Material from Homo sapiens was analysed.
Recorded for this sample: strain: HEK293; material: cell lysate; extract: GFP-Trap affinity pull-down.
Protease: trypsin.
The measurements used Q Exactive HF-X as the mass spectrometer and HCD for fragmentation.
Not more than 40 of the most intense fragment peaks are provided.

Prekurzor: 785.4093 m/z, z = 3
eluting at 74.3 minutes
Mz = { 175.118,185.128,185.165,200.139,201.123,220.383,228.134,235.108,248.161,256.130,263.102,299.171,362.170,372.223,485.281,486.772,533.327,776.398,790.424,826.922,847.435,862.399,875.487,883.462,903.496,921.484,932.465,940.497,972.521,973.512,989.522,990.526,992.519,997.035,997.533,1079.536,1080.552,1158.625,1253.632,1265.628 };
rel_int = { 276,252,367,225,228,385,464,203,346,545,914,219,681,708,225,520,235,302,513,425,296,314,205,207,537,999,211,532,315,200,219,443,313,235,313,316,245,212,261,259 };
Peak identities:
ion	m/z
y2	248.161
y5	533.327
y8	875.487
y9	989.522
y11	1253.632
y15^2+	826.922
y16^2+	883.462
y17^2+	940.497
y18^2+	997.035
b2	263.102
b3	362.170
b9	973.512
y7-18^2+	372.223
a2	235.108
internal-NLA	299.171
y18^2+ M+1	997.533
Peptide candidates:
1) FDVINLAAEKTYNNLDVSVTK [very high, 99%]
Precursor mass error: -4.4 ppm; Matched intensity: 40%; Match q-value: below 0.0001; Source protein: 5'-AMP-activated protein kinase subunit gamma-1 (PRKAG1, P54619); Residues: 244-264; Taxon: Homo sapiens; Order not fixed by the main ion series: F1-D2, A7-E9, T11-Y12, N14-D16, V17-V19, T20-K21